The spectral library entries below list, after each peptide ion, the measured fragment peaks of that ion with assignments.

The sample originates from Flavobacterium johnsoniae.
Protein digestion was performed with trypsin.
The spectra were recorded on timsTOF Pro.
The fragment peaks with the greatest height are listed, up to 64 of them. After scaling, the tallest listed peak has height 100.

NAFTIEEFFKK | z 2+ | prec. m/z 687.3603
227.906 9
284.103 24
314.181 33
333.156 19 b(3)
361.149 22
410.203 19
422.276 19 y(3)
443.221 21
460.210 23
474.108 10
474.229 13
474.274 16
529.279 10 b(5)-H2O
531.153 22
535.212 16
582.366 15
585.818 21 y(9)-H2O(2+)
588.350 24
594.816 58 y(9)(2+)
598.348 20
602.282 30
628.307 20
635.325 63
635.835 14
661.333 20
674.379 28
678.848 24 prec-NH3(2+)
679.843 28
681.214 4
689.854 21
698.394 17 y(5)
703.396 16
733.362 11
733.431 15
751.336 12
783.320 13
788.367 19
817.527 15
822.333 24
827.434 39 y(6)
844.495 14
898.424 14
931.511 16
932.516 16
933.532 17
942.509 14
969.515 15
1041.558 100 y(8)
1042.521 9
1042.577 5
1188.639 5 y(9)
1190.627 17
1218.446 24
Conf.: 99%

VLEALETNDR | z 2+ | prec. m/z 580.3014
290.963 3
314.168 6 int(LEA)
342.200 13 b(3)
343.208 5
362.164 7
413.243 14 b(4)
428.261 8
443.208 5
457.293 5
461.250 8
470.199 4
505.232 20 y(4)
505.434 1
505.701 1
506.249 5
508.236 5
511.296 4
526.245 1
526.260 6
543.280 4
556.301 7
566.314 8
616.265 11 y(5)-H2O
628.422 4
634.280 92 y(5)
637.477 2
638.337 3
658.311 4
747.358 64 y(6)
748.340 4
751.983 1
818.402 75 y(7)
819.389 3
833.414 3
838.432 3
929.441 11 y(8)-H2O
947.443 100 y(8)
948.467 9
948.986 5
1043.508 4 y(9)-NH3
1060.518 4 y(9)
1061.526 16
Conf.: 99%